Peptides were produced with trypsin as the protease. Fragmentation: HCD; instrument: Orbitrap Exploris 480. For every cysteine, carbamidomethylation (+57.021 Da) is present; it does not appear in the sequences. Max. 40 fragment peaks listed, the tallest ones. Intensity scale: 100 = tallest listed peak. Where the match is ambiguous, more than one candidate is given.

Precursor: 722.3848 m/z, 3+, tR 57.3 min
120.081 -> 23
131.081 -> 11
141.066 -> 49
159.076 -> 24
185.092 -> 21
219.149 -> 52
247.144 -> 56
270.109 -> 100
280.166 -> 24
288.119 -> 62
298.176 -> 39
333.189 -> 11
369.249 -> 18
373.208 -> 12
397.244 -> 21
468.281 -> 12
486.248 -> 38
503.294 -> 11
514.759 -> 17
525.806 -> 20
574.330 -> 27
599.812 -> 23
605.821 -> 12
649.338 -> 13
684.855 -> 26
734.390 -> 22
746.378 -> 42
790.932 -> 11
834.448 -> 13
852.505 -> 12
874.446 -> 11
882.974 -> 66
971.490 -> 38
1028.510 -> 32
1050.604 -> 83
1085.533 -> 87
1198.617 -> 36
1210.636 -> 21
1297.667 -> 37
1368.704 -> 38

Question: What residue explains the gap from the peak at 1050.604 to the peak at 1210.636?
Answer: A difference of 160.032 is observed; it matches cysteine (C) with carbamidomethylation, residue mass 160.031.

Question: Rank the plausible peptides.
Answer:
  GTEIPSLVASCPTGAIRPNPK (confidence 99%)

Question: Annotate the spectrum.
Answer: 131.08 is a2, 141.07 is b2-H2O, 159.08 is b2, 185.09 is internal PS, 270.11 is b3-H2O, 280.17 is internal IPS-H2O, 288.12 is b3, 298.18 is internal IPS, 397.24 is internal PSLV, 468.28 is internal PSLVA, 525.81 is y10++, 605.82 is y11++, 649.34 is y12++, 684.86 is y13++, 734.39 is y14++, 790.93 is y15++, 834.45 is y16++, 852.51 is y8, 882.97 is y17++, 1050.60 is y10, 1210.64 is y11, 1297.67 is y12, 1368.70 is y13

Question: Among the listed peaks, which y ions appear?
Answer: y8, y10, y11, y12, y13, y14, y15, y16 and y17.